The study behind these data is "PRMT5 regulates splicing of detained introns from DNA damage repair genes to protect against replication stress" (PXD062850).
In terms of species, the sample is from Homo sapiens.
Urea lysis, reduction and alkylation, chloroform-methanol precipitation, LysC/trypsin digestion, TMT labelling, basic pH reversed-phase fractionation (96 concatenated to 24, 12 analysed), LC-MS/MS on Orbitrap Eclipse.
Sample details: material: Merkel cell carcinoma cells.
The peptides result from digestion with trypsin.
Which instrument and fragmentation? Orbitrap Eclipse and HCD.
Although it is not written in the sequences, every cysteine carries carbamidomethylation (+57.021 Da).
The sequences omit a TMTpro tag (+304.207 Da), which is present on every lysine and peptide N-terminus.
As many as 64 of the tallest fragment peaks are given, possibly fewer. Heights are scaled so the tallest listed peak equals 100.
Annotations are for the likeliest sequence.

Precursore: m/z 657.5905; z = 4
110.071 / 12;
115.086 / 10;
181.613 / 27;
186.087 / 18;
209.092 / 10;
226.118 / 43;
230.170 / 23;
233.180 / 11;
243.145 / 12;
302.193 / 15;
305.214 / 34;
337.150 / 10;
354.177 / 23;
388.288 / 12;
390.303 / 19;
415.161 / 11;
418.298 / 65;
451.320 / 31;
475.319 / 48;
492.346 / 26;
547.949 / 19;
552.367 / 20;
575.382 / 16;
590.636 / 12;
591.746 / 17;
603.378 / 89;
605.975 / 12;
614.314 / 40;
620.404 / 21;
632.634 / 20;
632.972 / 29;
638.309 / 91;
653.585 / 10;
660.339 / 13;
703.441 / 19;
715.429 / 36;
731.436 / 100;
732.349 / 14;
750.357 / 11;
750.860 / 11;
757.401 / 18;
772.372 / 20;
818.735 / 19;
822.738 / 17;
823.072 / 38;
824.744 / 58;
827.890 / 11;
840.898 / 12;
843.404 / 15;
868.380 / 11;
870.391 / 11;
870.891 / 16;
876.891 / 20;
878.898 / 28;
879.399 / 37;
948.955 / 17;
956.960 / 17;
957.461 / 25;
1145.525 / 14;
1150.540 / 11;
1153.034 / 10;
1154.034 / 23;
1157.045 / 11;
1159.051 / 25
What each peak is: y1 (451.320), y2 (552.367), y3 (715.429), y11^2 (772.372), y14^2 (948.955), b1 (418.298), b2 (475.319), b3 (603.378), b4 (731.436), y12-NH3^2 (827.890), a1 (390.303), a3 (575.382), a4 (703.441), internal PGA (226.118), internal QQP (354.177), intact tag (305.214)
Possible identities:
* IGQQPQQPGAPPQQDYTK plus a calcium ion in place of two protons (+37.947 Da), site not determined (prob. 0.40)
* something else (prob. 0.60)